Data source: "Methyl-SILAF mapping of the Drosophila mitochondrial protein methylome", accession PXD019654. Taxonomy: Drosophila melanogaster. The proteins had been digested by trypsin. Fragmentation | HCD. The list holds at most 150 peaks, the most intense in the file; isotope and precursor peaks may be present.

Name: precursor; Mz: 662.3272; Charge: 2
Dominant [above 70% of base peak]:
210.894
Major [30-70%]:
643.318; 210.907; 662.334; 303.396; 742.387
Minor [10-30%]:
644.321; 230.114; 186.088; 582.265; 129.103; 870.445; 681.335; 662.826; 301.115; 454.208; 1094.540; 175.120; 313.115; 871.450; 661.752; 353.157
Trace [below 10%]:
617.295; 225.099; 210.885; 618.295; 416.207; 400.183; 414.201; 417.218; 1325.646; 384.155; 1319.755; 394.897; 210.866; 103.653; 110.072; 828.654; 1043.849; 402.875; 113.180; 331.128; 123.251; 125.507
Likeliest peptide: TQSHQVPEQNR (99%)
Modifications: none; Monoisotopic mass: 1322.6327 Da; Matched intensity: 36%; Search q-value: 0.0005; Source protein: Heat shock protein 75 kDa, mitochondrial (Trap1, A1Z6L9); Residues: 611-621; Taxon: Drosophila melanogaster; Observed mass: 1322.640 Da; Residues the ladder does not order: T1-Q2, S3-H4, P7-E8, Q9-N10
Ions assigned: 110.07 immonium H | 175.12 y1+ | 230.11 b2+ | 353.16 QSH internal | 417.22 y3+ | 454.21 b4+ | 582.27 b5+ | 643.32 y5+ | 644.32 y5+ iso1 | 681.34 b6+ | 742.39 y6+ | 870.45 y7+ | 871.45 y7+ iso1 | 1094.54 y9+